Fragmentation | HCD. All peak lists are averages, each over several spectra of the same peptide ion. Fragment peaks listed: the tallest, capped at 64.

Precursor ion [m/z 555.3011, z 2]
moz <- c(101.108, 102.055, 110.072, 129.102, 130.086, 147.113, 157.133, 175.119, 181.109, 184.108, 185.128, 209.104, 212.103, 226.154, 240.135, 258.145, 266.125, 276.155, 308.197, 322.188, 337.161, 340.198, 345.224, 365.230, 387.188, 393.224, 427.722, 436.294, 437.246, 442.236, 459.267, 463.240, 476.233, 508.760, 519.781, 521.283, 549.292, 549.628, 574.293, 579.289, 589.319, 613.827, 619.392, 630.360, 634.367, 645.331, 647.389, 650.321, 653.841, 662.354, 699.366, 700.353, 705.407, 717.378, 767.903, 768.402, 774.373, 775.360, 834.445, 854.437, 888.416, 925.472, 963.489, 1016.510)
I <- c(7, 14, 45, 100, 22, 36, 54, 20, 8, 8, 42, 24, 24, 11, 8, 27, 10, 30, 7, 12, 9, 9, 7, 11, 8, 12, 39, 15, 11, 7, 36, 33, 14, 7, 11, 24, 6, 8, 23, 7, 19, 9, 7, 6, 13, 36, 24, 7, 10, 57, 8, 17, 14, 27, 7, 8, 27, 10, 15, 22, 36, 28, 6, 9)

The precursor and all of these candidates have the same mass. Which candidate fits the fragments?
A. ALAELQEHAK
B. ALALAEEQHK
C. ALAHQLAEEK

Final answer: C, ALAHQLAEEK. Compare the matched b and y ions: 8 for A, 8 for B and 17 for C.

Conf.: 99%
Peak labels: 147.113 y1, 276.155 y2, 476.233 y4, 589.319 y5, 717.378 y6, 854.437 y7, 427.722 y7^2, 925.472 y8, 463.240 y8^2, 519.781 y9^2, 185.128 b2, 393.224 b4, 521.283 b5, 634.367 b6, 705.407 b7, 834.445 b8, 963.489 b9, 129.102 y1-H2O, 130.086 y1-NH3, 258.145 y2-H2O, 387.188 y3-H2O, 699.366 y6-H2O, 700.353 y6-NH3, 157.133 a2, 365.230 a4, 181.109 int(AH-CO), 209.104 int(AH), 266.125 int(HQ), 322.188 int(LAH), 337.161 int(AHQ), 442.236 int(QLAE), 101.108 immonium K, 102.055 immonium E, 110.072 immonium H